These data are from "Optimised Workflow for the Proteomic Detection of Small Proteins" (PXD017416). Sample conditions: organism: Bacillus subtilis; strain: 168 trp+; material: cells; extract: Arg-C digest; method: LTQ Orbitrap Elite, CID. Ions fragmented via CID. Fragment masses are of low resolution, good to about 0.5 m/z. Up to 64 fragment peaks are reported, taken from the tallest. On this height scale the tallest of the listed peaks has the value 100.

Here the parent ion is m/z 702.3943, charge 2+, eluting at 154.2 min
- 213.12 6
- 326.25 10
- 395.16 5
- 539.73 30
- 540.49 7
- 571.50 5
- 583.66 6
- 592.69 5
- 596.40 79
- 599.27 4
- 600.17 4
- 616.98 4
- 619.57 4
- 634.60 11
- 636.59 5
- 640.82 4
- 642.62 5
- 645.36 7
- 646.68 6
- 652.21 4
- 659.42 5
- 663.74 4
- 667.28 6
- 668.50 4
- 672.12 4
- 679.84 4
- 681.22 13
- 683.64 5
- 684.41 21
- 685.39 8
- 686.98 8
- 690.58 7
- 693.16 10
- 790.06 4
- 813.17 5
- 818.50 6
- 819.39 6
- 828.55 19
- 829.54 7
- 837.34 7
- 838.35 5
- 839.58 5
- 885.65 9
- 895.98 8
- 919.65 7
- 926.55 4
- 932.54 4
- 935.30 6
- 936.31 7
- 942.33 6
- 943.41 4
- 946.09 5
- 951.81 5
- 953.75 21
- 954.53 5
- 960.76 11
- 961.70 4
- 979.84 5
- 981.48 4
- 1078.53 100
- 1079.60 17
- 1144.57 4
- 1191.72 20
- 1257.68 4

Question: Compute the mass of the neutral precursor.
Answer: Evaluating 2 × (m/z − 1.00728) gives 1402.774 Da.

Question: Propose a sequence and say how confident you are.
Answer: VILPYNEISDLK
Match confidence: confident, 99%

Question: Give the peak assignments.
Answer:
818.50 y7
981.48 y8
1078.53 y9
539.73 y9^2+
1191.72 y10
596.40 y10^2+
213.12 b2
326.25 b3
1144.57 b10
1257.68 b11
693.16 prec-18^2+
1079.60 y9 M+1

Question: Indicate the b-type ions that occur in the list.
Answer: b2, b3, b10 and b11.

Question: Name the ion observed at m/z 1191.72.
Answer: The identity of the m/z 1191.72 peak is y10: the last 10 residues (LPYNEISDLK), charge 1+.

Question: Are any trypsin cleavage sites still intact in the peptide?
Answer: No missed cleavages.